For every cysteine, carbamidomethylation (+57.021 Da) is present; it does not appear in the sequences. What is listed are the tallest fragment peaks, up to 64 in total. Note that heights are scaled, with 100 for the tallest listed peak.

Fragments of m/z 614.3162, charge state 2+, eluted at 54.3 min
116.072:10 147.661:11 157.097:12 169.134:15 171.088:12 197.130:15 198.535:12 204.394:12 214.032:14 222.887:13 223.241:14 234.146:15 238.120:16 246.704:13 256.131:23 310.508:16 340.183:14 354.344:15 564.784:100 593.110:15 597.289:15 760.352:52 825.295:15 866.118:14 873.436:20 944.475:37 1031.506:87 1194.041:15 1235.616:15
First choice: VPSALYSFESK
Match probability: 0.99
Mods: none
Calculated monoisotopic mass: 1226.6183 Da
Explained intensity: 62%
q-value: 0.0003
Taxon: Plasmodium berghei
Annotated peaks:
564.78,y10++
1031.51,y9
760.35,y6
944.48,y8
256.13,internal-PSA
873.44,y7
238.12,internal-PSA-H2O
597.29,y5
234.15,y2
169.13,a2
197.13,b2

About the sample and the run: The sample originates from Plasmodium berghei ANKA. Recorded for this sample: strain: ANKA. Digested with trypsin. Analysis was carried out on Orbitrap Fusion Lumos.